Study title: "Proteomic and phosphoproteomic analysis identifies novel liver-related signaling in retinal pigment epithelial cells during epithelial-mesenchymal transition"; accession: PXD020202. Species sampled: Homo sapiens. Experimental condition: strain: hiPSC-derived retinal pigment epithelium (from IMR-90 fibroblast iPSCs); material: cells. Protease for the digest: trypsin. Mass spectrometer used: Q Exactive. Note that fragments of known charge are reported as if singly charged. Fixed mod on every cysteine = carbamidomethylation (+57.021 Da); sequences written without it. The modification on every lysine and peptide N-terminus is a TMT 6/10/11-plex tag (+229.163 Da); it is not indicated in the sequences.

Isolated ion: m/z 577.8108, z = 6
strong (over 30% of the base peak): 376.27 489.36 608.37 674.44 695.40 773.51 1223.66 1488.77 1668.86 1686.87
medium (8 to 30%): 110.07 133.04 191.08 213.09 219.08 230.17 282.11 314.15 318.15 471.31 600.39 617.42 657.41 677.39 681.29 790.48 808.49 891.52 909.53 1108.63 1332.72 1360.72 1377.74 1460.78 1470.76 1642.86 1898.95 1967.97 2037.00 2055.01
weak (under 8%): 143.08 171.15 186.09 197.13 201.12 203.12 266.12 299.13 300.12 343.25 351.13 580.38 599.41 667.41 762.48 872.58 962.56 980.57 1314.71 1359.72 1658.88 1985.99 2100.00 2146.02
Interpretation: IQHSITAQDHQPTPDSCIISMVVGQLK
Confidence in the match: high, 99%
Runners-up: none close
PTMs: only the fixed ones
Elemental formula: C144[13C]8H251N39[15N]2O46S2
Theoretical neutral mass: 3460.8212 Da
Intensity explained: 88%
Peaks accounted for:
y1+: 376.27
y2+: 489.36
y3+: 617.42
y4+: 674.44
y5+: 773.51
y6+: 872.58
b1+: 343.25
b2+: 471.31
b3+: 608.37
b4+: 695.40
b5+: 808.49
b6+: 909.53
b7+: 980.57
b8+: 1108.63
b9+: 1223.66
b10+: 1360.72
b11+: 1488.77
b13+: 1686.87
b15+: 1898.95
b16+: 1985.99
b17+: 2146.02
y3-H2O+: 599.41
y3-NH3+: 600.39
y4-NH3+: 657.41
b4-H2O+: 677.39
b5-H2O+: 790.48
b6-H2O+: 891.52
b7-H2O+: 962.56
b11-H2O+: 1470.76
b13-H2O+: 1668.86
b16-H2O+: 1967.97
a3+: 580.38
a4+: 667.41
a10+: 1332.72
a11+: 1460.78
a13+: 1658.88
int(GQ): 186.09
int(SM-CO): 191.08
int(SI): 201.12
int(PD): 213.09
int(SM): 219.08
int(QH): 266.12
int(PDS-H2O): 282.11
int(PDS): 300.12
int(SMV): 318.15
immonium H: 110.07
immonium C(cam): 133.04
cleaved tag: 230.17